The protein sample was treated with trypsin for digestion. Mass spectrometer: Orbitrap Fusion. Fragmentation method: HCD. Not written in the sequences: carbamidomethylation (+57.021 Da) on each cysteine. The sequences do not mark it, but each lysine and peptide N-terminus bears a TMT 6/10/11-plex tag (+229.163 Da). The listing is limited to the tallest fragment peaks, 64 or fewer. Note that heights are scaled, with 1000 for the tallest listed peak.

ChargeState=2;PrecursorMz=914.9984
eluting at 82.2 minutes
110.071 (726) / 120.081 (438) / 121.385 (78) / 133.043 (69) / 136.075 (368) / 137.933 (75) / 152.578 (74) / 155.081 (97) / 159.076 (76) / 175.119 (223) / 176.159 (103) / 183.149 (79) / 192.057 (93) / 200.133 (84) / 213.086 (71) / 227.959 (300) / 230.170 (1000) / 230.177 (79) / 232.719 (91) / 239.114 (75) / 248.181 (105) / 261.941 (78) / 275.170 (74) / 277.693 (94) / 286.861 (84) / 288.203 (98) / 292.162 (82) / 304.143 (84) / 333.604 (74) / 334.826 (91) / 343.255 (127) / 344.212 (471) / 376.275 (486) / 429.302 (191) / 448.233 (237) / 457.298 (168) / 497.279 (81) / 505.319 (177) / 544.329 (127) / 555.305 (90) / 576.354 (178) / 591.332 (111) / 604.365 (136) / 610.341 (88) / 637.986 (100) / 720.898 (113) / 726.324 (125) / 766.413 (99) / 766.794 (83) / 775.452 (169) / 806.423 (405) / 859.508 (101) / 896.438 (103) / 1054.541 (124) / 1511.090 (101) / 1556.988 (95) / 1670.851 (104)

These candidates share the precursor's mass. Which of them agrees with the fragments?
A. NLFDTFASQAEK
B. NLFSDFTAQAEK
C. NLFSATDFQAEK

(B)
Ion types: b and y; matched: 6 for A, 9 for B and 6 for C.

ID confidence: 99%
Ions assigned: 376.275 y_1, 505.319 y_2, 576.354 y_3, 775.452 y_5, 344.212 b_1, 457.298 b_2, 604.365 b_3, 806.423 b_5, 1054.541 b_7, 429.302 a_2, 120.081 imm(F), 230.170 tag ion